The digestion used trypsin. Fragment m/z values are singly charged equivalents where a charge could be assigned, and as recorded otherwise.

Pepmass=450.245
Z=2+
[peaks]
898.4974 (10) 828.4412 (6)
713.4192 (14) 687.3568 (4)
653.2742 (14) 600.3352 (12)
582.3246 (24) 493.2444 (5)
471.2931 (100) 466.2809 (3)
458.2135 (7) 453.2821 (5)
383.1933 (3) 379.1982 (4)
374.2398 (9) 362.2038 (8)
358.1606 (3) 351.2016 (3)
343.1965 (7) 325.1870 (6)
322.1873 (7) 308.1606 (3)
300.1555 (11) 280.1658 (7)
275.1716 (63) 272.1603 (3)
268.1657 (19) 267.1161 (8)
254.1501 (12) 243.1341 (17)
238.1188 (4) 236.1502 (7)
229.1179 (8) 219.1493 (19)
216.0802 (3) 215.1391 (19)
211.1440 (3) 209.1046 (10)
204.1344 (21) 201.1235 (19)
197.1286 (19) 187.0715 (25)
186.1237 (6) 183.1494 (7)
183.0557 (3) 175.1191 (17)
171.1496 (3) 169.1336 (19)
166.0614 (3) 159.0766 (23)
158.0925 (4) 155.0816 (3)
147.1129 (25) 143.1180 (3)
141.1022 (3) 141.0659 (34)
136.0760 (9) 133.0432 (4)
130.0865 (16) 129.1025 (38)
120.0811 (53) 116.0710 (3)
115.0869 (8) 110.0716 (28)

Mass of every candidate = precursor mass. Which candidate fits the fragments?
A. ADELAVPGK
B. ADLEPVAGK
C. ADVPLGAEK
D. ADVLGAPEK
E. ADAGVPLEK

Best fit: B
Ion matches (b and y): 7 for A, 11 for B, 5 for C, 4 for D and 4 for E.

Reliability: 0.99
Annotation:
y1-H2O 129.10
y1-NH3 130.09
y1 147.11
a2 159.08
internal PV-CO 169.13
y2-H2O 186.12
b2 187.07
internal PV 197.13
internal DL-CO 201.12
y2 204.13
internal LE-CO 215.14
internal DL 229.12
y5++ 236.15
internal LE 243.13
internal PVA 268.17
a3 272.16
y3 275.17
b3 300.16
internal PVAG 325.19
internal DLE 358.16
y4 374.24
y5 471.29
y6-H2O 582.32
y6 600.34
y7 713.42
y8 828.44